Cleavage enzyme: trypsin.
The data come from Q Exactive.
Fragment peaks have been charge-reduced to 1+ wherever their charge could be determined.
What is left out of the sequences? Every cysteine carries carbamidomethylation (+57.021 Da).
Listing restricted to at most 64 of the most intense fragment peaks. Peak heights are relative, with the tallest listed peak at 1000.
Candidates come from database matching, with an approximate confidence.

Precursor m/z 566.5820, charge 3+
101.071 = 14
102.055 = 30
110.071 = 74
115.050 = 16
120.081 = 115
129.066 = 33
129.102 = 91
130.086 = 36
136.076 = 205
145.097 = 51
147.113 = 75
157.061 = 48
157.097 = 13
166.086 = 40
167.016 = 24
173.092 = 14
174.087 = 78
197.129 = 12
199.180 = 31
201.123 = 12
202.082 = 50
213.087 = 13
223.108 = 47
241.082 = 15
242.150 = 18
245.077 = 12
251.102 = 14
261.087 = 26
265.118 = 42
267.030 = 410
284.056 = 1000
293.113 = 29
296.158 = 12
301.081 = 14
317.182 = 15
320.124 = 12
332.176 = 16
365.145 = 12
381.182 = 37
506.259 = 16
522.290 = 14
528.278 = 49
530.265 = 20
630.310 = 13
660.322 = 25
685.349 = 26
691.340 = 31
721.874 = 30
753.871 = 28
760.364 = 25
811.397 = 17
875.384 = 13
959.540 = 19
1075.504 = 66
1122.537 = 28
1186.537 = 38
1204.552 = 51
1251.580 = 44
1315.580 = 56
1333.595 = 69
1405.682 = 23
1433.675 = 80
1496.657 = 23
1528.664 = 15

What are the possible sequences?
1. NSYEESLDHLESM(+15.99)K (prob. 0.99)

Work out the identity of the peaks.
102.055: immonium E, 110.071: immonium H, 129.102: y1-H2O, 130.086: y1-NH3, 136.076: immonium Y, 147.113: y1, 174.087: a2, 202.082: b2, 317.182: y3-CH4SO, 365.145: b3, 381.182: y3, 760.364: y6, 811.397: y7-CH4SO, 875.384: y7, 1075.504: y9, 1186.537: y10-H2O, 1204.552: y10, 1315.580: y11-H2O, 1333.595: y11, 1496.657: y12

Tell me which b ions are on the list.
b2 and b3.